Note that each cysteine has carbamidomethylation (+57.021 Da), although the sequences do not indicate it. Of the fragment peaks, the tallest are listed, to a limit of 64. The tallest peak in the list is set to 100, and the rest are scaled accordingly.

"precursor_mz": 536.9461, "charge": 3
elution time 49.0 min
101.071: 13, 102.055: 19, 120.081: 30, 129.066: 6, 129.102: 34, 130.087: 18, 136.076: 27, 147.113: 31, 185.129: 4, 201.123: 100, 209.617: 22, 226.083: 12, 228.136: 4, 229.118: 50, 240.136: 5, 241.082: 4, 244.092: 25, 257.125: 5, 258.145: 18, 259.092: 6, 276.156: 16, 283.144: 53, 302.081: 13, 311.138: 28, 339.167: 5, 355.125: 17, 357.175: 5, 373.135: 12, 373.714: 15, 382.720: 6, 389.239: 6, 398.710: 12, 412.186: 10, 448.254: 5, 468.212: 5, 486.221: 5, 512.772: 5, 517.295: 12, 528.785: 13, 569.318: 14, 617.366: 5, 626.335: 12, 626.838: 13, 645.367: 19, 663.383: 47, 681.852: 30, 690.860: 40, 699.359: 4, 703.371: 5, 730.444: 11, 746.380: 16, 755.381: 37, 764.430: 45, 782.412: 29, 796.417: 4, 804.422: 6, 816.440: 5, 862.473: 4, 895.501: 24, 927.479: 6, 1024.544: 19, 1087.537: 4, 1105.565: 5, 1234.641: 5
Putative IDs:
1) VEENLELHQQIEK (0.99)
Modified residues: none | Formula: C69H113N19O25 | Matched intensity: 61% | Backbone bonds with an ion: 11 of 12 | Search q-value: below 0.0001 | From protein: 5-methyltetrahydropteroyltriglutamate--homocysteine methyltransferase (metE, A0A3S6QP31) | Species: Liquorilactobacillus hordei | Measured neutral mass: 1607.816 Da
Labelled peaks: [(147.113, "y_1"), (276.156, "y_2"), (389.239, "y_3"), (517.295, "y_4"), (782.412, "y_6"), (895.501, "y_7"), (448.254, "y_7^2"), (1024.544, "y_8"), (512.772, "y_8^2"), (569.318, "y_9^2"), (626.335, "y_10^2"), (690.860, "y_11^2"), (755.381, "y_12^2"), (229.118, "b_2"), (129.102, "y_1-H2O"), (130.087, "y_1-NH3"), (258.145, "y_2-H2O"), (1234.641, "y_10-NH3"), (681.852, "y_11-H2O^2"), (746.380, "y_12-H2O^2"), (201.123, "a_2"), (226.083, "internal EN-H2O"), (228.136, "internal NL"), (241.082, "internal EE-H2O"), (244.092, "internal EN"), (257.125, "internal QQ"), (259.092, "internal EE"), (339.167, "internal ENL-H2O"), (355.125, "internal EEN-H2O"), (357.175, "internal ENL"), (373.135, "internal EEN"), (486.221, "internal EENL"), (101.071, "Imm-Q"), (102.055, "Imm-E"), (626.838, "y_10^2 13C")]

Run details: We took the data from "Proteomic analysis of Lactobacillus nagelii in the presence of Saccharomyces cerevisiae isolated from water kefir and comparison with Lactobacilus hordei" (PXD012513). Experimental condition: organism: Liquorilactobacillus hordei; strain: TMW 1.1822; material: whole culture cells; treatment: none (single culture); time: 10 hour; medium: water kefir medium. Protease for the digest: trypsin. Instrument = Q Exactive HF; fragmentation = HCD.